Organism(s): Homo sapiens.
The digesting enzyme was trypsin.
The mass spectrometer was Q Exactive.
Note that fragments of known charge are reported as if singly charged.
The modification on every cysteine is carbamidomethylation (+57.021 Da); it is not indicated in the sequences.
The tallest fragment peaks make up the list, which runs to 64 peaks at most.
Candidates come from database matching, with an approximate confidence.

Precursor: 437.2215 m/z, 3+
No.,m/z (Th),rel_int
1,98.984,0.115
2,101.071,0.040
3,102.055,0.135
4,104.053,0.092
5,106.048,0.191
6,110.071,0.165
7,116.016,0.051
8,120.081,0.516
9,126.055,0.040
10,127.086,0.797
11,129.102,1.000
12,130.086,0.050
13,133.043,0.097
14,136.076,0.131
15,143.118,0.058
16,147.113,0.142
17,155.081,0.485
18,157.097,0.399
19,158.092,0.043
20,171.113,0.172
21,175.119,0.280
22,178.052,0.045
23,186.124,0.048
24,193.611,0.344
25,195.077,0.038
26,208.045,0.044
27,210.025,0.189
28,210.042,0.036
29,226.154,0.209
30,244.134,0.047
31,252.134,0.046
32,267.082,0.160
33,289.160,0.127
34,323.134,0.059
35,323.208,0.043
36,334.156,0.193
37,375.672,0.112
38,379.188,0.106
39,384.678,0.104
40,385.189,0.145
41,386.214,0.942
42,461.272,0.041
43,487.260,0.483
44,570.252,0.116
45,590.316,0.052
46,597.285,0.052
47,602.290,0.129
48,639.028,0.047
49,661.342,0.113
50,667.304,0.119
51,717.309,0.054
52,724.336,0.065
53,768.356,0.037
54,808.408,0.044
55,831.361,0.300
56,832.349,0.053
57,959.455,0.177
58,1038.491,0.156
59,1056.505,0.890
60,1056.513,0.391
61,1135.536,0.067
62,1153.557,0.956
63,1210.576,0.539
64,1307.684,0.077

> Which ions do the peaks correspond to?
175.119 is y1; 289.160 is y2; 386.214 is y3; 193.611 is y3++; 487.260 is y4; 244.134 is y4++; 602.290 is y5; 717.309 is y6; 831.361 is y7; 959.455 is y8; 1056.505 is y9; 1153.557 is y10; 385.189 is y10+++; 1210.576 is y11; 157.097 is b2; 1135.536 is b11; 158.092 is y1-NH3; 1038.491 is y9-H2O; 597.285 is y11-NH3++; 129.102 is a2; 226.154 is a3; 127.086 is internal GP-CO; 155.081 is internal GP; 252.134 is internal GPP; 323.208 is internal PPK; 570.252 is internal PKNDD; 667.304 is internal PPKNDD

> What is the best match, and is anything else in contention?
VGPPKNDDTPNR, 0.99